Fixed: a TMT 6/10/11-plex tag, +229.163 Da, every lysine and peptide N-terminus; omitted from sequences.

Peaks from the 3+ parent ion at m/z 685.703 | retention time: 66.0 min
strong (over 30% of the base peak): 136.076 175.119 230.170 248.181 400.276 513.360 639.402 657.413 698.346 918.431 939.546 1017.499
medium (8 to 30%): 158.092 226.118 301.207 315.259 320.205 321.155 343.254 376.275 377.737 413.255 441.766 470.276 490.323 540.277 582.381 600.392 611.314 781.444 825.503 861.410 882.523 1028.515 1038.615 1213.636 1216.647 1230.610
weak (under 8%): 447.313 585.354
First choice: AVLSGPAGGVVGYSATTYR
Confidence: secure, 99%
Theoretical neutral mass: 2054.0999 Da; Matched intensity: 76%; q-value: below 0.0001; Protein match: 5-oxoprolinase, ATP-hydrolysing (OPLAH, A0A9L0RMX3); Protein positions: 543-561; Neutral mass: 2054.087 Da
Assignments: b5+ = 657.413 | y8+ = 918.431 | b9+ = 939.546 | cleaved tag = 230.170 | y9+ = 1017.499 | imm Y = 136.076 | y1+ = 175.119 | b3+ = 513.360 | b2+ = 400.276 | y6+ = 698.346 | b5-H2O+ = 639.402 | b4+ = 600.392 | y7+ = 861.410 | b4-H2O+ = 582.381 | b8+ = 882.523 | y5+ = 611.314 | b10+ = 1038.615 | b7+ = 825.503 | y4+ = 540.277 | b1+ = 301.207 | y1-NH3+ = 158.092 | y2-NH3+ = 321.155 | GPA internal = 226.118 | y12+ = 1230.610

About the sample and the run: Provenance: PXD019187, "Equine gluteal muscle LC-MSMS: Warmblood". Sample: Equus caballus. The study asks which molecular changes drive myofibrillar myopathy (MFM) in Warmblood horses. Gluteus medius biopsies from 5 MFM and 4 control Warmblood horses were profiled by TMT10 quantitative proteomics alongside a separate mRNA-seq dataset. Sample details: strain: Warmblood; material: gluteus medius muscle; mixed groups: myofibrillar myopathy and control horses in one TMT10 set; extract: RIPA buffer protein extract, tryptic peptides. Digested with trypsin. Acquired on Q Exactive HF.